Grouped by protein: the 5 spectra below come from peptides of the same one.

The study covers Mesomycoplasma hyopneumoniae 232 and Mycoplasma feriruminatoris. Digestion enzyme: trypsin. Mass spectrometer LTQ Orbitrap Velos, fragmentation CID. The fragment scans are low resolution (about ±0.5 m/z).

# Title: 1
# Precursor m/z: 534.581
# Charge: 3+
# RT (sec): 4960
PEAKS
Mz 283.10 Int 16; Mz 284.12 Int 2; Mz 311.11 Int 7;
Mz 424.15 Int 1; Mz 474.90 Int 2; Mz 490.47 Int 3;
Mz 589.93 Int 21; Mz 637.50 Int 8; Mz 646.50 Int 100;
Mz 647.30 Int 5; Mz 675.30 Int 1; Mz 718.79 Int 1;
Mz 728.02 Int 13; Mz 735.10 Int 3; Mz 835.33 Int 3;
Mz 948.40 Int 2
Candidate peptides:
  FYLTEIC(+57.02)DEFHK, 0.99
Ion assignments:
  646.50 y10^2+
  589.93 y9^2+
  283.10 a2
  728.02 y11^2+
  637.50 y10-18^2+
  311.11 b2
  835.33 y6
  474.90 y7^2+
  948.40 y7
  675.30 y5
  424.15 b3

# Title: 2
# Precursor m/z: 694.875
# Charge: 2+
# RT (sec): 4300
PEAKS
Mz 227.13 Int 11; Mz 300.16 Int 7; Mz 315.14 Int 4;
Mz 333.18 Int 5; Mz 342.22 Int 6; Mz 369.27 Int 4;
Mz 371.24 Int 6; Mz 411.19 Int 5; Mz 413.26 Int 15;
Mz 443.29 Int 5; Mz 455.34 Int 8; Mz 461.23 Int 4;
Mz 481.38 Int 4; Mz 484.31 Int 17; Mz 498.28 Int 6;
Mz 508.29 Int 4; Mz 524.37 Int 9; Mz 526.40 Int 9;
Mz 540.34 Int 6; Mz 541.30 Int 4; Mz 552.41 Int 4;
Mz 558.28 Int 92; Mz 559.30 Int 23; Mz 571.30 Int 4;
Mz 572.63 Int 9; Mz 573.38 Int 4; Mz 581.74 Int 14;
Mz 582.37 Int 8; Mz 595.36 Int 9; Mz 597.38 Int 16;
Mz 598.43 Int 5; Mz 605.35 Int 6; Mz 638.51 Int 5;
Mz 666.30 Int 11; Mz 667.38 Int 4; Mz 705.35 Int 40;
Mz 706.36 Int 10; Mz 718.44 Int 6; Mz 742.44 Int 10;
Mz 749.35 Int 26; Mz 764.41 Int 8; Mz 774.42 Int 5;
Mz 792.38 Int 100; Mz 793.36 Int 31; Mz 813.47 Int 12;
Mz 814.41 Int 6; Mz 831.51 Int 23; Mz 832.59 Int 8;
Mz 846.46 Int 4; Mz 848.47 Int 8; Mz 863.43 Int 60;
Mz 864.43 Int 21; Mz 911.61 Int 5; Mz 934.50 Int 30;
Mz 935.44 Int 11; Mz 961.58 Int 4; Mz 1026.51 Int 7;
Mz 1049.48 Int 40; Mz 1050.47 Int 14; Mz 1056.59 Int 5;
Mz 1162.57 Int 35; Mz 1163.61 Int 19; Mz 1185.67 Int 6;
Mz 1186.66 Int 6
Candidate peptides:
  ILLDAASFPQEGK, 0.99
Ion assignments:
  792.38 y7
  558.28 y5
  863.43 y8
  705.35 y6
  1049.48 y10
  1162.57 y11
  793.36 y7 isotope
  934.50 y9
  559.30 y5 isotope
  831.51 b8
  864.43 y8 isotope
  1163.61 y11 isotope
  597.38 b6
  581.74 y11^2+
  1050.47 y10 isotope
  813.47 b8-18
  935.44 y9 isotope
  227.13 b2
  666.30 b7-18
  706.36 y6 isotope
  526.40 b5
  832.59 b8 isotope
  455.34 b4
  814.41 b8-18 isotope
  498.28 a5
  1185.67 b11
  540.34 y5-18
  638.51 y12^2+
  333.18 y3
  443.29 y4-18
  774.42 y7-18
  598.43 b6 isotope
  1056.59 b10
  508.29 b5-18
  315.14 y3-18
  461.23 y4
  846.46 y8-17

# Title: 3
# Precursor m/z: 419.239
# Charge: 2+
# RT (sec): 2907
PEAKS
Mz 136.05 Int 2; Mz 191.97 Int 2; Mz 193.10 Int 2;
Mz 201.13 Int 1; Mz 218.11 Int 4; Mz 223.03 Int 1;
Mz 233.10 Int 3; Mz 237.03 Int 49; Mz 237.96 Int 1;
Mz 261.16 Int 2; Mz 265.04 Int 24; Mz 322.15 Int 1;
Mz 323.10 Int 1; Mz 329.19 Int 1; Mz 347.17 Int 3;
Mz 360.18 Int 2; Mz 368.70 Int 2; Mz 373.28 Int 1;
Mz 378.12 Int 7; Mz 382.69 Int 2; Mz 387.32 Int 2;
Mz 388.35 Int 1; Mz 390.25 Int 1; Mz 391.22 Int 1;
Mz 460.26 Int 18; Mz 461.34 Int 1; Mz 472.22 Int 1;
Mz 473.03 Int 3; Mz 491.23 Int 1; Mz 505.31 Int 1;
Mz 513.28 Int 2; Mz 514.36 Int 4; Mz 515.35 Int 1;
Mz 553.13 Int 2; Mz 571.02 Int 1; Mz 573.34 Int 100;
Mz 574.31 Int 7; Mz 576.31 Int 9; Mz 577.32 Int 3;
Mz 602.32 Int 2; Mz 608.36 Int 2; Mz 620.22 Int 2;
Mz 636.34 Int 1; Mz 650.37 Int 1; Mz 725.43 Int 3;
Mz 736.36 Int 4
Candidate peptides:
  TYLLEAK, 0.99
Ion assignments:
  573.34 y5
  237.03 a2
  265.04 b2
  460.26 y4
  378.12 b3
  574.31 y5 isotope
  218.11 y2
  736.36 y6
  347.17 y3
  620.22 b5
  461.34 y4 isotope

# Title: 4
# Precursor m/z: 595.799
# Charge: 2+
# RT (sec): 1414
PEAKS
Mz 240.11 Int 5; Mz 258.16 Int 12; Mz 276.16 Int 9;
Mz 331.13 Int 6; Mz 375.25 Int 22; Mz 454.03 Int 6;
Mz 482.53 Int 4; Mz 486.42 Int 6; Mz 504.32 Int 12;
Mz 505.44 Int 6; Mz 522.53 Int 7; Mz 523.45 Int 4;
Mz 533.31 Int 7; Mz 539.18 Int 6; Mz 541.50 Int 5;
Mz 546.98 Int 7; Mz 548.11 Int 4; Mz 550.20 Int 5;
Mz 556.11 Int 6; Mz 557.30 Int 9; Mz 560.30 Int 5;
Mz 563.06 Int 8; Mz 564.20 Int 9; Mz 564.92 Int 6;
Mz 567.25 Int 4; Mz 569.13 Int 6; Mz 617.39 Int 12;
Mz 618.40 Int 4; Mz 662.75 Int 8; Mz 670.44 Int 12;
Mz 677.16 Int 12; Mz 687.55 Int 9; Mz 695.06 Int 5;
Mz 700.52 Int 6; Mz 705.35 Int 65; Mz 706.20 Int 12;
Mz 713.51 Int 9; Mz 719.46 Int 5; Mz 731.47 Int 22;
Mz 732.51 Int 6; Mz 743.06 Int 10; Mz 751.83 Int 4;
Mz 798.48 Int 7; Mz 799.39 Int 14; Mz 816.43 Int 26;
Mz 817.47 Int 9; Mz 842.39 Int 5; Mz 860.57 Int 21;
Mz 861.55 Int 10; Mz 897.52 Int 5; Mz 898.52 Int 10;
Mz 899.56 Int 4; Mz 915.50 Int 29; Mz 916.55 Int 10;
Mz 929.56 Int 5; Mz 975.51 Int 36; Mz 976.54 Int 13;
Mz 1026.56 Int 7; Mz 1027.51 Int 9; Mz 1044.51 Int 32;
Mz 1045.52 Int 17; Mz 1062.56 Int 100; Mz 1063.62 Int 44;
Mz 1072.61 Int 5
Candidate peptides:
  KSDENLEVEK, 0.99
Ion assignments:
  1062.56 y9
  1063.62 y9 isotope
  975.51 y8
  1044.51 b9
  915.50 b8
  816.43 b7
  375.25 y3
  731.47 y6
  860.57 y7
  799.39 b7-17
  976.54 y8 isotope
  670.44 b6-17
  504.32 y4
  258.16 y2-18
  617.39 y5
  916.55 b8 isotope
  861.55 y7 isotope
  898.52 b8-17
  557.30 b5-17
  817.47 b7 isotope
  713.51 y6-18
  276.16 y2
  1027.51 b9-17
  798.48 b7-18
  1026.56 b9-18
  331.13 b3
  732.51 y6 isotope
  897.52 b8-18
  842.39 y7-18
  899.56 b8-17 isotope
  618.40 y5 isotope

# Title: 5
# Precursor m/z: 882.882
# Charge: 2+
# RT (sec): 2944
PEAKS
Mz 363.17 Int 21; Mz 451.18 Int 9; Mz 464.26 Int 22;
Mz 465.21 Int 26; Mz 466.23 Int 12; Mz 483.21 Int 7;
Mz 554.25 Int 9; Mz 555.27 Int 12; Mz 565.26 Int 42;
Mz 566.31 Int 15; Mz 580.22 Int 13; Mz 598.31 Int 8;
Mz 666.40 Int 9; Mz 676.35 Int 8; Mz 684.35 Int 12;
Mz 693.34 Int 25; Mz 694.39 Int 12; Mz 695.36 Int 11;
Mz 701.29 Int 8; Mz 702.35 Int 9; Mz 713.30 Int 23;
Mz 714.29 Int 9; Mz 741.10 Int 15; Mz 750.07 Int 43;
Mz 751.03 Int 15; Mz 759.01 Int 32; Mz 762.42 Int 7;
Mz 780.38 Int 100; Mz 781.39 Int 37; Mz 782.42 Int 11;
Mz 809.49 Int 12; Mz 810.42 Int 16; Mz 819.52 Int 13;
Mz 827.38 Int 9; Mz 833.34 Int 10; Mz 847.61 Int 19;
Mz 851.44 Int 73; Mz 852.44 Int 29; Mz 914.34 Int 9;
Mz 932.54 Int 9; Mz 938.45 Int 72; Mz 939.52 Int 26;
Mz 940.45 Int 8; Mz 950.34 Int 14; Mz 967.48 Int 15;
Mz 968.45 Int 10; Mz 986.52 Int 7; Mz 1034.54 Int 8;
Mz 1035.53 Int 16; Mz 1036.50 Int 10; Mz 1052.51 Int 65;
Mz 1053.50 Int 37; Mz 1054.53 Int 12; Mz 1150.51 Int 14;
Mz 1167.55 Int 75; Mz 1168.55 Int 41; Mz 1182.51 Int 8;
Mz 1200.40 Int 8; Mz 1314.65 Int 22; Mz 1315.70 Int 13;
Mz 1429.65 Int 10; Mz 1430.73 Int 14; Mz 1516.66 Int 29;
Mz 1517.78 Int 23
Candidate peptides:
  TFSDFDNSASQTTSEK, 0.99
Ion assignments:
  780.38 y7
  1167.55 y11
  851.44 y8
  938.45 y9
  1052.51 y10
  750.07 y14-18^2+
  565.26 y5
  1168.55 y11 isotope
  781.39 y7 isotope
  1053.50 y10 isotope
  759.01 y14^2+
  852.44 y8 isotope
  1516.66 y14
  939.52 y9 isotope
  693.34 y6
  713.30 b6
  1517.78 y14 isotope
  1314.65 y12
  464.26 y4
  363.17 y3
  1035.53 y10-17
  967.48 b9-18
  566.31 y5 isotope
  1150.51 y11-17
  580.22 b5-18
  1315.70 y12 isotope
  694.39 y6 isotope
  968.45 b9-18 isotope
  1036.50 y10-17 isotope
  1429.65 y13
  914.34 b8
  714.29 b6 isotope
  451.18 b4
  827.38 b7
  676.35 y6-17
  1034.54 y10-18
  1200.40 b11
  1182.51 b11-18
  598.31 b5
  762.42 y7-18

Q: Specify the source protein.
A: Uncharacterized protein (mhp487, Q600G8, Mesomycoplasma hyopneumoniae).

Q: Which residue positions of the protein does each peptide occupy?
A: FYLTEICDEFHK (9-20), TFSDFDNSASQTTSEK (92-107), ILLDAASFPQEGK (202-214), KSDENLEVEK (215-224), TYLLEAK (336-342).

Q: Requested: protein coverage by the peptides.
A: 58 of 879 residues (7%).